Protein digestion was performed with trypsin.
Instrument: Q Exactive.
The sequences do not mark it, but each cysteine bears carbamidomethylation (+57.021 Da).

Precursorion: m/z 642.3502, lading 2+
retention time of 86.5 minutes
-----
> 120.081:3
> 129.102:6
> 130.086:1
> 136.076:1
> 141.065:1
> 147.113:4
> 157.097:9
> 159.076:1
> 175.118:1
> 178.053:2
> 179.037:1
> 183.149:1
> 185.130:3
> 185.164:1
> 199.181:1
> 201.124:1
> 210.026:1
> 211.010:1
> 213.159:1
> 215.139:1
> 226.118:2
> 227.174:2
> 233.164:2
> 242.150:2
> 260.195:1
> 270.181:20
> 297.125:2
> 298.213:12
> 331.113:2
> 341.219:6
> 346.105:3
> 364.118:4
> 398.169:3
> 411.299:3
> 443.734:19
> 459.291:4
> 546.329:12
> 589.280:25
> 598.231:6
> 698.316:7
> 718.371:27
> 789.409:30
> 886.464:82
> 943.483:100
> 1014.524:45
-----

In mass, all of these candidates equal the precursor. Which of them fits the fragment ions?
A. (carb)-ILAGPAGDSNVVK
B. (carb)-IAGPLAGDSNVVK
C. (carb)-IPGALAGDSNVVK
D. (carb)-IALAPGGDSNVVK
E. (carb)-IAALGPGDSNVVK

Best fit: A
Ion matches (b and y): 12 for A, 6 for B, 6 for C, 7 for D and 5 for E.

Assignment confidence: 0.85
Peak annotations: 943.483 = y_10, 886.464 = y_9, 1014.524 = y_11, 789.409 = y_8, 718.371 = y_7, 270.181 = b_2, 443.734 = y_9++, 546.329 = y_5, 157.097 = b_1, 129.102 = a_1, 341.219 = b_3, 459.291 = y_4, 147.113 = y_1, 185.130 = int. LA, 226.118 = int. AGP, 242.150 = int. LAG, 130.086 = y_1-NH3